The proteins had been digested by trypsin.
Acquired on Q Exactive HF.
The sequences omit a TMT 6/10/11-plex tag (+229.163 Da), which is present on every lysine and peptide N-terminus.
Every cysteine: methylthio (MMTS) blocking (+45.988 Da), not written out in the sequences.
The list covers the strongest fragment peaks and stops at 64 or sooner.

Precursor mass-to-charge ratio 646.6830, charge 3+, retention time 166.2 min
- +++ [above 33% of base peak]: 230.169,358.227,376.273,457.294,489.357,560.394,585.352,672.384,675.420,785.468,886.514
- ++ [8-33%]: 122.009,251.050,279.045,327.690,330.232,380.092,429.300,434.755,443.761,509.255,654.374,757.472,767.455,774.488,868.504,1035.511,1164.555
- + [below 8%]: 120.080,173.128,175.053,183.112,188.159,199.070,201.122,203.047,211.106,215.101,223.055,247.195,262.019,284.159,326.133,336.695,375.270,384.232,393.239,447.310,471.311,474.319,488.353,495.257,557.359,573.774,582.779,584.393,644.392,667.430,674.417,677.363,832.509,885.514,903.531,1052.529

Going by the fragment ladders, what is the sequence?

Precursor record: m/z 646.6830 | charge 3+ | neutral mass 1937.027 Da.

Here is the y series, read from the C-terminus and starting from water plus a proton (19.018):
y1 376.273: +357.255 = K(+229.16)
y2 489.357: +113.084 = L/I
y3 560.394: +71.037 = A
y4 675.420: +115.026 = D
y5 774.488: +99.068 = V
y6 903.531: +129.043 = E
y7 1052.529: +148.998 = C(+45.99)
Taking the last y ion from MH+ leaves 885.51 = a gap (residues unknown)

b series, read from the N-terminus, beginning at a proton (1.007):
b1 358.227: +357.220 = Q with the terminal +229.16
b2 457.294: +99.067 = V
b3 585.352: +128.058 = Q
b4 672.384: +87.032 = S
b5 785.468: +113.084 = L/I
b6 886.514: +101.046 = T
b7 1035.511: +148.997 = C(+45.99)
b8 1164.555: +129.044 = E

The matched peptide reads QVQSLTCEVDALK and has a calculated mass of 1937.037 Da. Note that the steps do not separate L from I.

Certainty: secure, 99%
Labelled peaks:
173.128 → int(SL-CO)
183.112 → int(SL-H2O)
201.122 → int(SL)
215.101 → int(VD)
223.055 → int(TC-CO)
230.169 → tag ion
251.050 → int(TC)
279.045 → int(CE)
330.232 → a(1)
358.227 → b(1)
376.273 → y(1)
380.092 → int(TCE)
429.300 → a(2)
457.294 → b(2)
489.357 → y(2)
557.359 → a(3)
560.394 → y(3)
585.352 → b(3)
644.392 → a(4)
654.374 → b(4)-H2O
672.384 → b(4)
675.420 → y(4)
757.472 → a(5)
767.455 → b(5)-H2O
774.488 → y(5)
785.468 → b(5)
868.504 → b(6)-H2O
885.514 → y(6)-H2O
886.514 → b(6)
903.531 → y(6)
1035.511 → b(7)
1052.529 → y(7)
1164.555 → b(8)